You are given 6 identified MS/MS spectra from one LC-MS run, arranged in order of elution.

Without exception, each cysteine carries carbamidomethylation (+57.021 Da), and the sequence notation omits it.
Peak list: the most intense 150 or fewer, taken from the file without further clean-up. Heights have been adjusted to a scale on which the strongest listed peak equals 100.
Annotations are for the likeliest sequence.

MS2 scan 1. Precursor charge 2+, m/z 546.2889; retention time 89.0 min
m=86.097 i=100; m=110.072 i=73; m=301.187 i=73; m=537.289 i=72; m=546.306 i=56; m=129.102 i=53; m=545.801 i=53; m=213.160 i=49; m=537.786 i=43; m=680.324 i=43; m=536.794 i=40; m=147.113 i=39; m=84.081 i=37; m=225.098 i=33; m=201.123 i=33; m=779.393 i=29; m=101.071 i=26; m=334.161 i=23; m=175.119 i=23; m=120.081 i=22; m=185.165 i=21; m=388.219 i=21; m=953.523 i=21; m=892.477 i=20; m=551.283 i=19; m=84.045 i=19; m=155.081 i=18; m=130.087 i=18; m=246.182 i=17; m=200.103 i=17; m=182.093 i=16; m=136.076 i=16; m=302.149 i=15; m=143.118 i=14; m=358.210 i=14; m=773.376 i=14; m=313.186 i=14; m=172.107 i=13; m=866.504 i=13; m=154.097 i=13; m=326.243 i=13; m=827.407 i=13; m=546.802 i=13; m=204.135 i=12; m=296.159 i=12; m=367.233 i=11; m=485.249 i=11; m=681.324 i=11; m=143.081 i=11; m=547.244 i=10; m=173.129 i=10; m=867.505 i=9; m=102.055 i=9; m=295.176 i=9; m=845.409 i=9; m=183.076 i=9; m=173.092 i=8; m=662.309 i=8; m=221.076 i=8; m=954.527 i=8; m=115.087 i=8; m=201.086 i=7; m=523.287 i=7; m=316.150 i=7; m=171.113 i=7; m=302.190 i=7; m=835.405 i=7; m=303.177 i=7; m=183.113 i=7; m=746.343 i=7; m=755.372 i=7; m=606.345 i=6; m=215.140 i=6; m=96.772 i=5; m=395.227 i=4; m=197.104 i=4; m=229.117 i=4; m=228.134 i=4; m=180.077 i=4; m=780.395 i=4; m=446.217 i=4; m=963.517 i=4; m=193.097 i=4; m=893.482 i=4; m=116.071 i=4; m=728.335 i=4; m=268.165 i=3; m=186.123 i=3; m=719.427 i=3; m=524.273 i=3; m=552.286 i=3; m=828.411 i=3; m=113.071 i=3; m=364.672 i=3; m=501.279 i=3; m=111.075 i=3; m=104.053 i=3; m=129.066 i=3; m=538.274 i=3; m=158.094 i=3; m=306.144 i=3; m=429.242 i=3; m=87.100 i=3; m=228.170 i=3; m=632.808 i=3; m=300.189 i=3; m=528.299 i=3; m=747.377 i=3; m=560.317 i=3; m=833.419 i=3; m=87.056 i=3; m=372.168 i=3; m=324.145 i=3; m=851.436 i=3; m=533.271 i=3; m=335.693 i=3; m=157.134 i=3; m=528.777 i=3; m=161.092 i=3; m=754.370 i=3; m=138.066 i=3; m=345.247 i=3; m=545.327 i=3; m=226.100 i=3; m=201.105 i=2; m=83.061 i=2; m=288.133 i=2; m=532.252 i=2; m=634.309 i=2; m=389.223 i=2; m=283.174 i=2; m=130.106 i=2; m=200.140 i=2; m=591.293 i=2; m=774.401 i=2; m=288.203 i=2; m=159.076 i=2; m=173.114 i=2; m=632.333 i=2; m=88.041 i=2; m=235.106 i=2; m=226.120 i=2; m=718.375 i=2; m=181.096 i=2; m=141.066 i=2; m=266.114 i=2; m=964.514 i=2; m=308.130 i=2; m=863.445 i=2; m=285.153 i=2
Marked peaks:
* 147.113 = y1 +K
* 204.135 = y2 +G
* 301.187 = y3 +P
* 388.219 = y4 +S
* 551.283 = y5 +Y
* 680.324 = y6 +E
* 779.393 = y7 +V
* 892.477 = y8 +L
* 963.517 = y9 +A
* 200.103 = b2 +QA
* 313.186 = b3 +L
* 129.102 = y1-H2O
* 130.087 = y1-NH3
* 186.123 = y2-H2O
* 283.174 = y3-H2O
* 533.271 = y5-H2O
* 662.309 = y6-H2O
* 182.093 = b2-H2O
* 183.076 = b2-NH3
* 295.176 = b3-H2O
* 296.159 = b3-NH3
* 395.227 = b4-NH3
* 523.287 = b5-H2O
* 524.273 = b5-NH3
* 773.376 = b7-H2O
* 101.071 = a1
* 172.107 = a2
* 537.289 = parent-H2O 2+
* 155.081 = int(PG)
* 185.165 = int(LV-CO)
* 201.123 = int(VE-CO)
* 213.160 = int(LV)
* 229.117 = int(VE)
* 84.045 = imm. E-H2O
* 84.081 = imm. K-NH3
* 86.097 = imm. L/I
* 102.055 = imm. E
* 136.076 = imm. Y
* 87.100 = imm. L/I 13C
* 130.106 = y1-H2O 13C
* 201.105 = b2 13C
* 302.190 = y3 13C
* 389.223 = y4 13C
* 537.786 = parent-H2O 2+ 13C
* 552.286 = y5 13C
* 681.324 = y6 13C
* 780.395 = y7 13C
* 893.482 = y8 13C
* 964.514 = y9 13C
Sequences that fit:
1. QALVEYSPGK (confident, 99%)
Modifications: none
Chemical formula: C49H78N12O16
Share of listed intensity explained: 54%
Backbone bonds with an ion: 9 of 9
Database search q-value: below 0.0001

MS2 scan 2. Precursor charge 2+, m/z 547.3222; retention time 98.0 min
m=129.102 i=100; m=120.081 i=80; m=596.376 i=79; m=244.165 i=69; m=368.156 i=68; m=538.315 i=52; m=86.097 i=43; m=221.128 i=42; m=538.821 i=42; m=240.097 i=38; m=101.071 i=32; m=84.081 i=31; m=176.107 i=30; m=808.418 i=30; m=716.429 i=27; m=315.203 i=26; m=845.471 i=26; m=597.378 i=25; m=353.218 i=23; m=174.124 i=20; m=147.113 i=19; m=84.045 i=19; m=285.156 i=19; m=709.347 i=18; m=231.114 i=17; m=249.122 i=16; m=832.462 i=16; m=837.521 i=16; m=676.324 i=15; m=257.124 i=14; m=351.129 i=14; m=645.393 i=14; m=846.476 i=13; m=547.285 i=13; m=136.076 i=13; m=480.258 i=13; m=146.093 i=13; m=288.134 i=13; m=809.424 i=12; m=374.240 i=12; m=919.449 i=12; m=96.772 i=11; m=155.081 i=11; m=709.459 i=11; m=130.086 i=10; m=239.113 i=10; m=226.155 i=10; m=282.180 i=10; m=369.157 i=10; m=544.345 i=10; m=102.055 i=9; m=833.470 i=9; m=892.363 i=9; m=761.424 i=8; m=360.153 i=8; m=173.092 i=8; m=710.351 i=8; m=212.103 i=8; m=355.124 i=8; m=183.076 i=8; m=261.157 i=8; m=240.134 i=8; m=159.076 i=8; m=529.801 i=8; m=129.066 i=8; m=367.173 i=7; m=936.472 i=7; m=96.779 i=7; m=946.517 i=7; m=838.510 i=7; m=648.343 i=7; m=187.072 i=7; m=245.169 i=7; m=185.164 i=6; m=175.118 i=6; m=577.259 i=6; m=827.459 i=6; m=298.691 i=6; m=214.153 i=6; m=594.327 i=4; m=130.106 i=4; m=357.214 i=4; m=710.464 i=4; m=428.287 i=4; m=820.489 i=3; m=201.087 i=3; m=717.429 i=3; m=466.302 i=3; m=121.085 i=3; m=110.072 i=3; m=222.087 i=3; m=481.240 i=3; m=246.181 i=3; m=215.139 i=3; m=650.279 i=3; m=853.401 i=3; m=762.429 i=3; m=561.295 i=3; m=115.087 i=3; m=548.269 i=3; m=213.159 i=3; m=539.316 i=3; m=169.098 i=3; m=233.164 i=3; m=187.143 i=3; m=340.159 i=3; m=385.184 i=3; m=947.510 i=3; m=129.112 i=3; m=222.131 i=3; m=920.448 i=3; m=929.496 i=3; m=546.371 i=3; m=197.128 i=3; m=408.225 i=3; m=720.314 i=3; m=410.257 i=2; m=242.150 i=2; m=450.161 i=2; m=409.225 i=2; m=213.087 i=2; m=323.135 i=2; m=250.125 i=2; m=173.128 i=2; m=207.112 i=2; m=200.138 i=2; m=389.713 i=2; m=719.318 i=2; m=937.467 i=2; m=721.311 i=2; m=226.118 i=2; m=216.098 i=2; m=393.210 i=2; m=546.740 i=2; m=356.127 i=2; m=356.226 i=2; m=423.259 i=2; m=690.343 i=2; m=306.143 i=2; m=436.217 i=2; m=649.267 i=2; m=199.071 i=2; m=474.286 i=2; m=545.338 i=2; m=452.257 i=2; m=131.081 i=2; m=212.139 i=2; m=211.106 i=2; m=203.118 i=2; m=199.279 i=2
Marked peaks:
* 147.113 = y1 +K
* 244.165 = y2 +P
* 315.203 = y3 +A
* 428.287 = y4 +L
* 596.376 = y6 +PA
* 298.691 = y6 2+
* 709.459 = y7 +L
* 837.521 = y8 +Q
* 257.124 = b2 +QQ
* 385.184 = b3 +Q
* 129.102 = y1-H2O
* 130.086 = y1-NH3
* 226.155 = y2-H2O
* 820.489 = y8-NH3
* 239.113 = b2-H2O
* 240.097 = b2-NH3
* 367.173 = b3-H2O
* 368.156 = b3-NH3
* 480.258 = b4-H2O
* 481.240 = b4-NH3
* 648.343 = b6-H2O
* 761.424 = b7-H2O
* 832.462 = b8-H2O
* 101.071 = a1
* 538.315 = parent-H2O 2+
* 282.180 = int(LPA)
* 353.218 = int(PALA)
* 84.045 = imm. Q-NH3
* 84.081 = imm. K-NH3
* 86.097 = imm. L/I
* 130.106 = y1-H2O 13C
* 245.169 = y2 13C
* 369.157 = b3-NH3 13C
* 538.821 = parent-H2O 2+ 13C
* 597.378 = y6 13C
* 710.464 = y7 13C
* 762.429 = b7-H2O 13C
* 833.470 = b8-H2O 13C
Sequences that fit:
1. QQQLPALAPK (confident, 99%)
Modifications: none
Chemical formula: C49H84N14O14
Share of listed intensity explained: 51%
Backbone bonds with an ion: 7 of 9
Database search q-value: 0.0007
Another precursor seems to contribute: FTEATGIQVK, 2+, precursor 547.30. Ions: y2 246.181, b2 249.122, y3 374.240, y5 544.345, y6 645.393, y7 716.429, y8 845.471, y9 946.517

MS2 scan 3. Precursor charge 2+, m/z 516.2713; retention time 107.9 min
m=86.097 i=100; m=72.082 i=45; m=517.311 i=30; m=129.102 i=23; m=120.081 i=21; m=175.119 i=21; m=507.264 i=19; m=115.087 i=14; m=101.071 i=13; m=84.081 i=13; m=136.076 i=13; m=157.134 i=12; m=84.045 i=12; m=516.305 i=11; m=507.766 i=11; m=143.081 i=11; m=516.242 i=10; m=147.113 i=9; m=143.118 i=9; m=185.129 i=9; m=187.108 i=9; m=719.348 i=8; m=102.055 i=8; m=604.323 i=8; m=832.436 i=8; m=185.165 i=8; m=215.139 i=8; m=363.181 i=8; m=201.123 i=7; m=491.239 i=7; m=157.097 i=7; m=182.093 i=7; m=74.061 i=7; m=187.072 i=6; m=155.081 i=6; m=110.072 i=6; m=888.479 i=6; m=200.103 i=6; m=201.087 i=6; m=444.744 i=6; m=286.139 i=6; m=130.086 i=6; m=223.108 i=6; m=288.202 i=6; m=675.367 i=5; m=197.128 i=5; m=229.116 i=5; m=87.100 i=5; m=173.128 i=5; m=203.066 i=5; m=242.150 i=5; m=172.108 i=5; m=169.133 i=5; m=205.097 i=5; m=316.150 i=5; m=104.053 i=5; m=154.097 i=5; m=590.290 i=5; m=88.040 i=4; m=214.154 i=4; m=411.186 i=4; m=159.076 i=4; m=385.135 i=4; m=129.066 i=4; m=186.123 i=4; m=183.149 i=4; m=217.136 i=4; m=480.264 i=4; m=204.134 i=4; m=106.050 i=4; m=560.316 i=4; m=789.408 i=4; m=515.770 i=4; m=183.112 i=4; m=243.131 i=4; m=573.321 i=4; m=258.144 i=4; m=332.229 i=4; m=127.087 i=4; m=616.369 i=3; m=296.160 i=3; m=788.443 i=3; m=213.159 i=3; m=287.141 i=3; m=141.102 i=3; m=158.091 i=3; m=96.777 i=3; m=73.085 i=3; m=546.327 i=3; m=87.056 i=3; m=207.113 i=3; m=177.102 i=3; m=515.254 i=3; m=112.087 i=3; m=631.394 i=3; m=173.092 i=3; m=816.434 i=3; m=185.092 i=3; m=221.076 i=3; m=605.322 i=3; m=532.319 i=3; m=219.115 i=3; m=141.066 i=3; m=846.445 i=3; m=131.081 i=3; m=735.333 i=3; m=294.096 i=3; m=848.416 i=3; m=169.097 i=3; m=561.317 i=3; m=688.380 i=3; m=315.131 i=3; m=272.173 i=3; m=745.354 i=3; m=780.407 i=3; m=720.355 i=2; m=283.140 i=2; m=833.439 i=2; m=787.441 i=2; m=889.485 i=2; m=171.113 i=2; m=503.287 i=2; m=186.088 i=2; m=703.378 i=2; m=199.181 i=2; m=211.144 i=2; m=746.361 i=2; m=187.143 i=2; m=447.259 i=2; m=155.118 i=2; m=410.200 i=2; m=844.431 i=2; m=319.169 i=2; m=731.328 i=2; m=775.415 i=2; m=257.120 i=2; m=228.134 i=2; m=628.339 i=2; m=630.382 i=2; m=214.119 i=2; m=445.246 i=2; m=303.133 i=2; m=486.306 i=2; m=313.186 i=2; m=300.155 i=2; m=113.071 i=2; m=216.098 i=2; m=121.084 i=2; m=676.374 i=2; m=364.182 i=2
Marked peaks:
* 175.119 = y1 +R
* 363.181 = y3 +GM
* 491.239 = y4 +Q
* 604.323 = y5 +L
* 719.348 = y6 +D
* 832.436 = y7 +L
* 200.103 = b2 +QA
* 313.186 = b3 +L
* 158.091 = y1-NH3
* 182.093 = b2-H2O
* 296.160 = b3-NH3
* 410.200 = b4-H2O
* 411.186 = b4-NH3
* 101.071 = a1
* 172.108 = a2
* 507.264 = parent-H2O 2+
* 300.155 = int(ALD)
* 84.045 = imm. Q-NH3
* 86.097 = imm. L/I
* 88.040 = imm. D
* 104.053 = imm. M
* 112.087 = imm. R-NH3
* 87.100 = imm. L/I 13C
* 364.182 = y3 13C
* 507.766 = parent-H2O 2+ 13C
* 605.322 = y5 13C
* 720.355 = y6 13C
* 833.439 = y7 13C
Sequences that fit:
1. QALDLQGMR (confident, 99%)
Modifications: none
Chemical formula: C42H74N14O14S
Share of listed intensity explained: 31%
Backbone bonds with an ion: 6 of 8
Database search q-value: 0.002

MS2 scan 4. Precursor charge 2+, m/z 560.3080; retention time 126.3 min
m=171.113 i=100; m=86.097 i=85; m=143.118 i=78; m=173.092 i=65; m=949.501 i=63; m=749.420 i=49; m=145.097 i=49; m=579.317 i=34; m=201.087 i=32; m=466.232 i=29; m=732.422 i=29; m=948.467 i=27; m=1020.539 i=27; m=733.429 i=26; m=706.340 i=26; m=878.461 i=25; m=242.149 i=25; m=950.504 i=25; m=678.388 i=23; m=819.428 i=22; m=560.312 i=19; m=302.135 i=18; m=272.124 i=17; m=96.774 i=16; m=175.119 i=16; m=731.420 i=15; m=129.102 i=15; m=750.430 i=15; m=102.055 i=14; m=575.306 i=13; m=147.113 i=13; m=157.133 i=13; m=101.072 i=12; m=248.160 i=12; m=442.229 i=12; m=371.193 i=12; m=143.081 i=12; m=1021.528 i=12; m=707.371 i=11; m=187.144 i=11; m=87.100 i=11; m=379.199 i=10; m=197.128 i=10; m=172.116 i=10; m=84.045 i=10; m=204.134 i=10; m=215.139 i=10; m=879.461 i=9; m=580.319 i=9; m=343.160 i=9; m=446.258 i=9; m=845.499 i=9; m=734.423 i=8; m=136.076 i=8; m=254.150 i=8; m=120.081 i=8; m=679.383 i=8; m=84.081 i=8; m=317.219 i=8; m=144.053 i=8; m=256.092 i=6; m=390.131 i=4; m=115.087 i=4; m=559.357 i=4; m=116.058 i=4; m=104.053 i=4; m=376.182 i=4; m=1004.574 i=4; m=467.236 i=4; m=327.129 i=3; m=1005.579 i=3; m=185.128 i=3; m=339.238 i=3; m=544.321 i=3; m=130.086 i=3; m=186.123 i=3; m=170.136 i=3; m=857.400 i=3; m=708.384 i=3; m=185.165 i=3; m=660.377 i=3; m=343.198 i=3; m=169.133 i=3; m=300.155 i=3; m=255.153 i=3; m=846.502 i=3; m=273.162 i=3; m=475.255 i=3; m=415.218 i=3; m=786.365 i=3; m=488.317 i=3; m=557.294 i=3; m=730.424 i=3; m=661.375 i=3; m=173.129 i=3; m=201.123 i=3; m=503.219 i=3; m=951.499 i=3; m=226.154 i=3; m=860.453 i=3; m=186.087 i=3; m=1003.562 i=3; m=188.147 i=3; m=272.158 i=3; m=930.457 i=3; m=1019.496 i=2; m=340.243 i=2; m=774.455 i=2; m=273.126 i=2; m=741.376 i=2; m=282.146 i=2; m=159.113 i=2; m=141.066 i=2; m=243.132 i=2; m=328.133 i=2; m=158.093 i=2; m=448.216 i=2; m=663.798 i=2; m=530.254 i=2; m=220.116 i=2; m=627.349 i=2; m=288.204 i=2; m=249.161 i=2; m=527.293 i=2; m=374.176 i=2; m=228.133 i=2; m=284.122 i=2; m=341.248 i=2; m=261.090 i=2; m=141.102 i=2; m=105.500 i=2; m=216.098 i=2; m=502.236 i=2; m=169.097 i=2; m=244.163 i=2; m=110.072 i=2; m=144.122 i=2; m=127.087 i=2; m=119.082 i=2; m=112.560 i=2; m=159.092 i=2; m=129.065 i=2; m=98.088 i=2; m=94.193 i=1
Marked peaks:
* 147.113 = y1 +K
* 248.160 = y2 +T
* 379.199 = y3 +M
* 466.232 = y4 +S
* 579.317 = y5 +L
* 678.388 = y6 +V
* 749.420 = y7 +A
* 878.461 = y8 +E
* 949.501 = y9 +A
* 475.255 = y9 2+
* 1020.539 = y10 +A
* 171.113 = b2 +VA
* 242.149 = b3 +A
* 371.193 = b4 +E
* 442.229 = b5 +A
* 129.102 = y1-H2O
* 130.086 = y1-NH3
* 448.216 = y4-H2O
* 660.377 = y6-H2O
* 731.420 = y7-H2O
* 860.453 = y8-H2O
* 143.118 = a2
* 343.198 = a4
* 115.087 = int(AA-CO)
* 143.081 = int(AA)
* 173.092 = int(AE-CO)
* 173.129 = int(LS-CO)
* 201.087 = int(AE)
* 201.123 = int(LS)
* 272.124 = int(AAE)
* 282.146 = int(EAV-H2O)
* 300.155 = int(EAV)
* 343.160 = int(AAEA)
* 84.045 = imm. E-H2O
* 84.081 = imm. K-NH3
* 86.097 = imm. L/I
* 102.055 = imm. E
* 104.053 = imm. M
* 87.100 = imm. L/I 13C
* 144.122 = a2 13C
* 172.116 = b2 13C
* 273.126 = int(AAE) 13C
* 467.236 = y4 13C
* 580.319 = y5 13C
* 750.430 = y7 13C
* 879.461 = y8 13C
* 950.504 = y9 13C
Sequences that fit:
1. VAAEAVLSMTK (confident, 99%)
Modifications: none
Chemical formula: C48H86N12O16S
Share of listed intensity explained: 60%
Backbone bonds with an ion: 10 of 10
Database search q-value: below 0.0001

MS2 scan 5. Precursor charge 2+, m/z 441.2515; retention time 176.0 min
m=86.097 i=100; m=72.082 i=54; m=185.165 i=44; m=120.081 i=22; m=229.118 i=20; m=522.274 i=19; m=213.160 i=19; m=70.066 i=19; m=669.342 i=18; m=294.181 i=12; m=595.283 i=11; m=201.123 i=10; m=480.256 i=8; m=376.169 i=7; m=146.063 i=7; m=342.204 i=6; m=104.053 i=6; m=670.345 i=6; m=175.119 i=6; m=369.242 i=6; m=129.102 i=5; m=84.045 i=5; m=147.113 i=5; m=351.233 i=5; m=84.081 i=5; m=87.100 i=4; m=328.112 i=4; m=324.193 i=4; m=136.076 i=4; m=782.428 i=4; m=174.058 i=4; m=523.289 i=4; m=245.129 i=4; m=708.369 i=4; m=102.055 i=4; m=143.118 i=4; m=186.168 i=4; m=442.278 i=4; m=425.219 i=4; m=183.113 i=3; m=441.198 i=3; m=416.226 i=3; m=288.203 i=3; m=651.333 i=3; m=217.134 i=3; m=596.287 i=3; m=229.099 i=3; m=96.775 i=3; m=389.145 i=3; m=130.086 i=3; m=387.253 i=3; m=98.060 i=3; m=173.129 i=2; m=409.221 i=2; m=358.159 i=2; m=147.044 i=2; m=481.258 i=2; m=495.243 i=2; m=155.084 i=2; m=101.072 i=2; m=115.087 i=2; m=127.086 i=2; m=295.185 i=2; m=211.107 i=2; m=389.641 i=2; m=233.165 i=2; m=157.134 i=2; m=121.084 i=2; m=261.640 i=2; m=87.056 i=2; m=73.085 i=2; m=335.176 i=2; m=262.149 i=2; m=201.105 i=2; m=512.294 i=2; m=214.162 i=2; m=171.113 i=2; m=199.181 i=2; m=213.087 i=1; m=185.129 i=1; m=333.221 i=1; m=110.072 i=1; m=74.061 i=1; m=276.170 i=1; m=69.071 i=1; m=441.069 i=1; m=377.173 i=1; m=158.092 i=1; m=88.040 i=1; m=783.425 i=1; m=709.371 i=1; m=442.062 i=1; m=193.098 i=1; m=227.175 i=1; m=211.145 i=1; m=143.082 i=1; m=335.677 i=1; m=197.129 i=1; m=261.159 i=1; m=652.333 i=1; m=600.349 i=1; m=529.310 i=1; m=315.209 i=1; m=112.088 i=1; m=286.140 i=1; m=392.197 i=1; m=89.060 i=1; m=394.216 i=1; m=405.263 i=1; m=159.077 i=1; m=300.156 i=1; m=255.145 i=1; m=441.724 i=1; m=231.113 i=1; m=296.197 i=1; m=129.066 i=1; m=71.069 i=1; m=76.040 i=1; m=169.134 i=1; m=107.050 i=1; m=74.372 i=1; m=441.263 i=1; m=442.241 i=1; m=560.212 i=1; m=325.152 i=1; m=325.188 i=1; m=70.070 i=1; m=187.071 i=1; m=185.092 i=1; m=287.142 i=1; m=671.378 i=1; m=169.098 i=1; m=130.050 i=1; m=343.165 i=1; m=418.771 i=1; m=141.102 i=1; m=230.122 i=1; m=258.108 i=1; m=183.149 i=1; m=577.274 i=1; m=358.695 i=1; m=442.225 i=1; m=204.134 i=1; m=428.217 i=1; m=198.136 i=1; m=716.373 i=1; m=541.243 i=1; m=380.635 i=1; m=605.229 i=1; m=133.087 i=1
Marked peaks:
* 147.113 = y1 +K
* 294.181 = y2 +F
* 425.219 = y3 +M
* 522.274 = y4 +P
* 261.640 = y4 2+
* 669.342 = y5 +F
* 335.176 = y5 2+
* 782.428 = y6 +L
* 213.160 = b2 +VL
* 129.102 = y1-H2O
* 130.086 = y1-NH3
* 276.170 = y2-H2O
* 185.165 = a2
* 201.105 = int(PM-CO)
* 217.134 = int(FP-CO)
* 229.099 = int(PM)
* 233.165 = int(LF-CO)
* 245.129 = int(FP)
* 261.159 = int(LF)
* 376.169 = int(FPM)
* 70.066 = imm. P
* 72.082 = imm. V
* 84.081 = imm. K-NH3
* 86.097 = imm. L/I
* 104.053 = imm. M
* 120.081 = imm. F
* 71.069 = imm. P 13C
* 73.085 = imm. V 13C
* 87.100 = imm. L/I 13C
* 121.084 = imm. F 13C
* 186.168 = a2 13C
* 214.162 = b2 13C
* 295.185 = y2 13C
* 335.677 = y5 2+ 13C
* 377.173 = int(FPM) 13C
* 670.345 = y5 13C
* 783.425 = y6 13C
Sequences that fit:
1. VLFPMFK (confident, 99%)
Modifications: none
Chemical formula: C45H68N8O8S
Share of listed intensity explained: 62%
Backbone bonds with an ion: 6 of 6
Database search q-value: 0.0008

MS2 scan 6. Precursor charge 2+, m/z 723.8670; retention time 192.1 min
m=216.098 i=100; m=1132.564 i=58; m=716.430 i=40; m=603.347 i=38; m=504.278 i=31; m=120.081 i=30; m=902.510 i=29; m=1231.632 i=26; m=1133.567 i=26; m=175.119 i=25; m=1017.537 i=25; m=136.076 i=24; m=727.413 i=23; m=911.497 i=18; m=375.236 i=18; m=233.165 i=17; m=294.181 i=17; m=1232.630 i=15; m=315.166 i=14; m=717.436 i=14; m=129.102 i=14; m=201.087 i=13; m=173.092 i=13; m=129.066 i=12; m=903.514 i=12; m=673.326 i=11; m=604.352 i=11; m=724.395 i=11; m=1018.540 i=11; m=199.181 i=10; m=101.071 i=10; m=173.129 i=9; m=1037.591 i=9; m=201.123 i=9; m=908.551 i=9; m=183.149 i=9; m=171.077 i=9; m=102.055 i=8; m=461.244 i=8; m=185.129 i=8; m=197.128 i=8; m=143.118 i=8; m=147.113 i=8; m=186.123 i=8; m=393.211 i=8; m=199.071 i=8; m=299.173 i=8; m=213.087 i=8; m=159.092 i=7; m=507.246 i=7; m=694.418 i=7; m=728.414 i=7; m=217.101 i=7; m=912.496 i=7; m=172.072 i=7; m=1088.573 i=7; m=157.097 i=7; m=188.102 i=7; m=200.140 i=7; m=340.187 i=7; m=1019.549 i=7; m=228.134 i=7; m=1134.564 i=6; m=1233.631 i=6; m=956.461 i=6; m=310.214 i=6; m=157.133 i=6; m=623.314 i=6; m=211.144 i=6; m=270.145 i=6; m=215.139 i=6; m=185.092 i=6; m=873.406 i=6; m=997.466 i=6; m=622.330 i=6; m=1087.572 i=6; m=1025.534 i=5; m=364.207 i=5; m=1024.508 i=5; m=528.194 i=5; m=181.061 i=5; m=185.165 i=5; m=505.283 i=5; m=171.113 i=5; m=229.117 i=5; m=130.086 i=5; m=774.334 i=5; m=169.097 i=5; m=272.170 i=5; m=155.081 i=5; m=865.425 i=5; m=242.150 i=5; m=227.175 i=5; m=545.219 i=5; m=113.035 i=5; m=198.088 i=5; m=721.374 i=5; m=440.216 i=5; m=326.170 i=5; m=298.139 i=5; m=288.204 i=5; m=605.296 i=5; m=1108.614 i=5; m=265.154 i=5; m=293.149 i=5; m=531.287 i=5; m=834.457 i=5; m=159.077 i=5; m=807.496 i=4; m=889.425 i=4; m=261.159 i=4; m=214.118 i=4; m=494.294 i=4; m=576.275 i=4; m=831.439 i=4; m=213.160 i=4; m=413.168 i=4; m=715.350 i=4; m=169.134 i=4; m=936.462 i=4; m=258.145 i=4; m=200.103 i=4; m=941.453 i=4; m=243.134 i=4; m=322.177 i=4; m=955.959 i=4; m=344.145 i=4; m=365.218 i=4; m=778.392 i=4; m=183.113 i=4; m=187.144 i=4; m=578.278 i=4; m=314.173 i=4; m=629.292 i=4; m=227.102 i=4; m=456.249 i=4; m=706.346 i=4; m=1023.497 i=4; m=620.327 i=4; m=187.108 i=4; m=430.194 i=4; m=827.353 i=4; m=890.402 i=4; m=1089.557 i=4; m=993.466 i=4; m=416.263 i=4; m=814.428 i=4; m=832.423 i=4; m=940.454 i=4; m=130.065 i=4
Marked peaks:
* 175.119 = y1 +R
* 288.204 = y2 +I
* 375.236 = y3 +S
* 504.278 = y4 +E
* 603.347 = y5 +V
* 716.430 = y6 +L
* 902.510 = y7 +W
* 1017.537 = y8 +D
* 1132.564 = y9 +D
* 1231.632 = y10 +V
* 216.098 = b2 +TN
* 315.166 = b3 +V
* 430.194 = b4 +D
* 545.219 = b5 +D
* 198.088 = b2-H2O
* 199.071 = b2-NH3
* 298.139 = b3-NH3
* 413.168 = b4-NH3
* 528.194 = b5-NH3
* 827.353 = b7-NH3
* 188.102 = a2
* 715.350 = parent-NH3 2+
* 173.129 = int(SI-CO)
* 183.113 = int(SI-H2O)
* 185.165 = int(LV-CO)
* 186.123 = int(NV-CO)
* 201.123 = int(SI)
* 213.160 = int(LV)
* 214.118 = int(NV)
* 229.117 = int(VE)
* 102.055 = imm. E
* 159.092 = imm. W
* 217.101 = b2 13C
* 505.283 = y4 13C
* 604.352 = y5 13C
* 717.436 = y6 13C
* 903.514 = y7 13C
* 1018.540 = y8 13C
* 1019.549 = y8 13C2
* 1133.567 = y9 13C
* 1134.564 = y9 13C2
* 1232.630 = y10 13C
* 1233.631 = y10 13C2
Sequences that fit:
1. TNVDDWLVESIR (confident, 99%)
Modifications: none
Chemical formula: C63H99N17O22
Share of listed intensity explained: 47%
Backbone bonds with an ion: 10 of 11
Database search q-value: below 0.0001

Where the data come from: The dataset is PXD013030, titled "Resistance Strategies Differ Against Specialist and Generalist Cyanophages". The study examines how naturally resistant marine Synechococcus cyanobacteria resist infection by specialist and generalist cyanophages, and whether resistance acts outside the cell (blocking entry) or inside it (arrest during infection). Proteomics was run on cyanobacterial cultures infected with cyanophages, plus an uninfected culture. Sample conditions: organism: Synechococcus; treatment: cyanophage infection. enzyme=trypsin. Instrument = Q Exactive; fragmentation = HCD.